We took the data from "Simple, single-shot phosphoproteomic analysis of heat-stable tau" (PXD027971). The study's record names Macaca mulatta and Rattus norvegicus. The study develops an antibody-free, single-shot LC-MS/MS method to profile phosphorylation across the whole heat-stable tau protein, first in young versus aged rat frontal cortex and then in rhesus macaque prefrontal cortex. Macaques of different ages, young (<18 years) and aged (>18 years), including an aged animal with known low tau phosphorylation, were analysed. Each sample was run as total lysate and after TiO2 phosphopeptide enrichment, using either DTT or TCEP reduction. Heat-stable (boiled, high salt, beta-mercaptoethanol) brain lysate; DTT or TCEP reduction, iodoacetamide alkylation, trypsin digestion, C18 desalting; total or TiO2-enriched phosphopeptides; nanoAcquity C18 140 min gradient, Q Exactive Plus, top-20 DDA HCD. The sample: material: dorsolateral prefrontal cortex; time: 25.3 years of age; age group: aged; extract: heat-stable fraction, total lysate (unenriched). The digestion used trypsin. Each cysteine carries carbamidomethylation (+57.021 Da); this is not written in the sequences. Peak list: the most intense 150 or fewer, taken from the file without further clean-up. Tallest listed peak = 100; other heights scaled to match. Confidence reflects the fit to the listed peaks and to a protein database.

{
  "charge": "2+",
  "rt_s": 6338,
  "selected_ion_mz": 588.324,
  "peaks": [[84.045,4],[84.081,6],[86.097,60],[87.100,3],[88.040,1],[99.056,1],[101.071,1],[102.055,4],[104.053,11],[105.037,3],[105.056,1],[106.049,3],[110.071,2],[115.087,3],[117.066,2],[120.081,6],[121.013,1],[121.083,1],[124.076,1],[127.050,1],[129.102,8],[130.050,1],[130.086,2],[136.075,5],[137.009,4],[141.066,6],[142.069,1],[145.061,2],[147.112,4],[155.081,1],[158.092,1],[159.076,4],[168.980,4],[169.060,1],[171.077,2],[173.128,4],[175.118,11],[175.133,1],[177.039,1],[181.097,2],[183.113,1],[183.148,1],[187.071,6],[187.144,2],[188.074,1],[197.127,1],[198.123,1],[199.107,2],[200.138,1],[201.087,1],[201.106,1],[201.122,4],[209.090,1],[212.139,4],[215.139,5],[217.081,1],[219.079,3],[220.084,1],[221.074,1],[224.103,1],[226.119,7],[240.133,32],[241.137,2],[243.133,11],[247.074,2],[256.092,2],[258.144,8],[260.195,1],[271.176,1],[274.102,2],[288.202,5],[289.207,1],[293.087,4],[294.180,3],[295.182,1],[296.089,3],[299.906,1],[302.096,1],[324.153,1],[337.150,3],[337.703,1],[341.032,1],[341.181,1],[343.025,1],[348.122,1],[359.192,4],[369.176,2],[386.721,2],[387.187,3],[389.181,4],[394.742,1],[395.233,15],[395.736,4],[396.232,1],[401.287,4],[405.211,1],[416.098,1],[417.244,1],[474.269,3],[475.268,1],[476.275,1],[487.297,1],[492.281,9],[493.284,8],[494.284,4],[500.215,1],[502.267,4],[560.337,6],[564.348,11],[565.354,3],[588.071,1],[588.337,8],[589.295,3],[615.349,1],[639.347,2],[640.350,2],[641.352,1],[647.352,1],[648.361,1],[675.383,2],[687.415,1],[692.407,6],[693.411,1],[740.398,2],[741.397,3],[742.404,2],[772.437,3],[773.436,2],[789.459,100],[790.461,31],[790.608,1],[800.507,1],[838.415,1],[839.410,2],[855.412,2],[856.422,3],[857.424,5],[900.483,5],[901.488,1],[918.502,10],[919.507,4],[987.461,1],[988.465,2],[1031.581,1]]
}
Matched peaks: 175.118 y1 +R, 288.202 y2 +L, 401.287 y3 +L, 564.348 y4 +Y, 692.407 y5 +Q, 789.459 y6 +P, 395.233 y6++, 918.502 y7 +E, 1031.581 y8 +L, 145.061 b2 +GS, 258.144 b3 +L, 387.187 b4 +E, 158.092 y1-NH3, 271.176 y2-NH3, 675.383 y5-NH3, 772.437 y6-NH3, 386.721 y6-NH3++, 900.483 y7-H2O, 127.050 b2-H2O, 240.133 b3-H2O, 369.176 b4-H2O, 117.066 a2, 359.192 a4, 173.128 internal-SL-CO, 183.113 internal-SL-H2O, 198.123 internal-PQ-CO, 201.122 internal-SL, 215.139 internal-LE-CO, 226.119 internal-PQ, 243.133 internal-LE, 389.181 internal-PQY, 405.211 internal-QYL, 502.267 internal-PQYL, 615.349 internal-PQYLL, 84.045 E-H2O immonium, 86.097 L/I immonium, 101.071 Q immonium, 102.055 E immonium, 136.075 Y immonium, 87.100 L/I immonium isotope, 241.137 b3-H2O isotope, 289.207 y2 isotope, 395.736 y6++ isotope, 565.354 y4 isotope, 693.411 y5 isotope, 773.436 y6-NH3 isotope, 790.461 y6 isotope, 901.488 y7-H2O isotope, 919.507 y7 isotope
Call: GSLEPQYLLR
Chance of being right: 99%
Other candidates: none close
PTMs: none; Formula: C53H86N14O16; Calculated mass: 1174.6346 Da; Matched intensity: 65%; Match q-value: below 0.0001; Source protein: Protein tyrosine phosphatase receptor type N2 (PTPRN2, F6UWH5); Measured neutral mass: 1174.633 Da; Order not shown by the fragments: G1-S2